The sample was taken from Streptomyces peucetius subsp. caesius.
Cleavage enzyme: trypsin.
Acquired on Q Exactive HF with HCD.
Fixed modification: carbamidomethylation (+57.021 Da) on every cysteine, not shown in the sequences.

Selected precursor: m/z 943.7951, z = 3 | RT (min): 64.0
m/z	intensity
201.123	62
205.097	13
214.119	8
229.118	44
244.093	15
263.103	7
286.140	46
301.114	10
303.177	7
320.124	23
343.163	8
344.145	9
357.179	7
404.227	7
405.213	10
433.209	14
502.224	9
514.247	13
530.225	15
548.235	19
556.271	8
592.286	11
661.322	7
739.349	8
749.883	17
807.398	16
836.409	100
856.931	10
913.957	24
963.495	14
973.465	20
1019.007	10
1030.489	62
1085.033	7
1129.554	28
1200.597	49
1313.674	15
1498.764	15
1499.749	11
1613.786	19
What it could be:
1. DLGFDLDQVNVN(deam)GGAIAVGHPFGMTGAR | confident, 99%
Modified residues: deamidation on N12
Calculated monoisotopic mass: 2828.3552 Da
Intensity explained: 96%
Cleavages seen: 20 of 27
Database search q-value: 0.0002
Residues whose order the peaks leave open: D1-L2, D7-Q8, G13-A15, G23-M24, G26-R28
Interpreted peaks:
* 303.177 = y3
* 404.227 = y4
* 592.286 = y6
* 739.349 = y7
* 836.409 = y8
* 973.465 = y9
* 1030.489 = y10
* 1129.554 = y11
* 1200.597 = y12
* 1313.674 = y13
* 1498.764 = y16
* 749.883 = y16(2+)
* 1613.786 = y17
* 807.398 = y17(2+)
* 856.931 = y18(2+)
* 913.957 = y19(2+)
* 963.495 = y20(2+)
* 1085.033 = y22(2+)
* 229.118 = b2
* 286.140 = b3
* 433.209 = b4
* 548.235 = b5
* 661.322 = b6
* 556.271 = y11-H2O(2+)
* 1019.007 = y21-NH3(2+)
* 530.225 = b5-H2O
* 201.123 = a2
* 405.213 = a4
* 205.097 = internal GF
* 214.119 = internal VN
* 244.093 = internal DQ
* 263.103 = internal FD
* 301.114 = internal N(deam)GGA
* 320.124 = internal GFD
* 343.163 = internal DQV
* 344.145 = internal DLD
* 357.179 = internal LDQ